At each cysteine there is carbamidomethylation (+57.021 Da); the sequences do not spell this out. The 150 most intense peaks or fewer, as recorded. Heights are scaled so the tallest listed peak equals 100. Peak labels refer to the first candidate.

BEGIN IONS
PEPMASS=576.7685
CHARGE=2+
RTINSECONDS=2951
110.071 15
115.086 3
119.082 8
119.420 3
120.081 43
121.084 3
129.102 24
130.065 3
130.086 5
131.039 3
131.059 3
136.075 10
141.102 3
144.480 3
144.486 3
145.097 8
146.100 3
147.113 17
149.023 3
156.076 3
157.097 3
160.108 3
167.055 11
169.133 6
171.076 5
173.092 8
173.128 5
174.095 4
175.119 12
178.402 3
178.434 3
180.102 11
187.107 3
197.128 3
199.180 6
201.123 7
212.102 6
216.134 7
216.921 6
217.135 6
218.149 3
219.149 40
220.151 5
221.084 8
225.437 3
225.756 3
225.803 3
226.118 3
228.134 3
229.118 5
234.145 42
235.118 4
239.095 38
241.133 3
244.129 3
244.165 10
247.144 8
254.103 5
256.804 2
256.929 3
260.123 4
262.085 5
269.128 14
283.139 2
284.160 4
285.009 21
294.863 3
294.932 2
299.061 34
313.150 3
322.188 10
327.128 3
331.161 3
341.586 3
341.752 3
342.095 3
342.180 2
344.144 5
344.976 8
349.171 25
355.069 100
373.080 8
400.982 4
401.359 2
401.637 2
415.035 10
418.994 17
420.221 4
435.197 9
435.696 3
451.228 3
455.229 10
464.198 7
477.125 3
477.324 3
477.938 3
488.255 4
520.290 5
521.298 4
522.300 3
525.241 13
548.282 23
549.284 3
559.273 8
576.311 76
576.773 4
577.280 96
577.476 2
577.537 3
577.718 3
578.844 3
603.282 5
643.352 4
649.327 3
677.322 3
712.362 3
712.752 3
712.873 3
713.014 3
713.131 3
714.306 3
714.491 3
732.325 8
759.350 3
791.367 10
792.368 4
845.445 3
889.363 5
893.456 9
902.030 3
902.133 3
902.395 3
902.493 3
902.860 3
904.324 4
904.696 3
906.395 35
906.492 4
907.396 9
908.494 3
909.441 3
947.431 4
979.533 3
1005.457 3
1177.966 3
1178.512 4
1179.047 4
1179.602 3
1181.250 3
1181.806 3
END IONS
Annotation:
| m/z | ion |
|---|---|
| 175.119 | y1 |
| 322.188 | y2 |
| 451.228 | y3 |
| 548.282 | y4 |
| 677.322 | y5 |
| 791.367 | y6 |
| 906.395 | y7 |
| 1005.457 | y8 |
| 247.144 | b2 |
| 889.363 | y7-NH3 |
| 219.149 | a2 |
| 576.773 | p++ |
| 120.081 | Imm-F |
| 121.084 | Imm-F 13C |
| 220.151 | a2 13C |
| 549.284 | y4 13C |
| 792.368 | y6 13C |
| 907.396 | y7 13C |
Candidate: FVDNEPEFR
Confidence in the match: 95%
Alternative assignments: -
Molecular formula: C52H73N13O17 | Theoretical neutral mass: 1151.5247 Da | Mass error: -2.0 ppm | Matched intensity: 18% | Backbone bonds with an ion: 8 of 8 | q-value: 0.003 | Measured neutral mass: 1151.522 Da | Cleavage: one end was not made by the enzyme | Residues whose order the peaks leave open: none

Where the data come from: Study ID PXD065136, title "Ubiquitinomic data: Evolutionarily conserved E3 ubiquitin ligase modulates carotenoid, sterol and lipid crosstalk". Organism(s): Phaffia rhodozyma. Sample conditions: strain: CBS 6938; material: cells; time: 12 h culture; extract: K-ε-GG ubiquitin remnant peptide enrichment. Protease: trypsin. Measured on Q Exactive HF-X (HCD).